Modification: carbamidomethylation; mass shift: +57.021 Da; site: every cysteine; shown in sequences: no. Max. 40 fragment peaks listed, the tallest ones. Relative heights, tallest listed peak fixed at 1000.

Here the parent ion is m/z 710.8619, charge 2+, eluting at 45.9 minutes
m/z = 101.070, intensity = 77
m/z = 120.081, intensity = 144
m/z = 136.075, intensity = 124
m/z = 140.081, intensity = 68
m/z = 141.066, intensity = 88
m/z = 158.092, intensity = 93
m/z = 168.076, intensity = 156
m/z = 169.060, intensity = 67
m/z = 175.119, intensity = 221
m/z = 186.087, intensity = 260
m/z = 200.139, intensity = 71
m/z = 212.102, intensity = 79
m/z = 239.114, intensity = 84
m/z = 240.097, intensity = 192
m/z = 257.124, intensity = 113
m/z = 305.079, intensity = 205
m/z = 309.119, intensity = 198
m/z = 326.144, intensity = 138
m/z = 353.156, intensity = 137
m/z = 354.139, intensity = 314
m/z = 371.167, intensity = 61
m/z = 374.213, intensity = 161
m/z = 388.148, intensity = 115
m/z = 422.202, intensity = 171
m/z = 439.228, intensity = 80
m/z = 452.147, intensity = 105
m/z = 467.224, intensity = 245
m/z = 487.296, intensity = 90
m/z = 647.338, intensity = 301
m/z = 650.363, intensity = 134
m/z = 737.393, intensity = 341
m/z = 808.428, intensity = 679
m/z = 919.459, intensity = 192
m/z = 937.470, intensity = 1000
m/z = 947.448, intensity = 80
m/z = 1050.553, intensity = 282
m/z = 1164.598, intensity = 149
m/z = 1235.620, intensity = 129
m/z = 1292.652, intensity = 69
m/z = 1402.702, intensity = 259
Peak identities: a1 = 101.070, immonium Y = 136.075, a2 = 158.092, b2-H2O = 168.076, b2-NH3 = 169.060, y1 = 175.119, b2 = 186.087, b3-H2O = 239.114, b3-NH3 = 240.097, b3 = 257.124, b4-H2O = 353.156, b4-NH3 = 354.139, b4 = 371.167, y4 = 374.213, b5-NH3 = 467.224, y5 = 487.296, y6 = 650.363, y7 = 737.393, y8 = 808.428, y9-H2O = 919.459, y9 = 937.470, y10 = 1050.553, y11 = 1164.598, y13 = 1292.652
Suggested sequence: QGANIEASYLGAAR
Confidence: confident
Runners-up: none in contention
Modifications: none | Chemical formula: C60H97N19O21 | Precursor error: -1.0 ppm | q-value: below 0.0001 | Protein match: Cyclic nucleotide-binding domain-containing protein (HMPREF9195_00483, A0AA87NUK1) | Location: 240-253 | Measured neutral mass: 1419.709 Da | Order not fixed by the main ion series: G11-A13

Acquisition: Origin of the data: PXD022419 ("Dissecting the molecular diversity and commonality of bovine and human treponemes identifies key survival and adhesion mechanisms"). Recorded for this sample: material: cell pellet. The proteins were cleaved with trypsin. For these measurements the instrument was Q Exactive.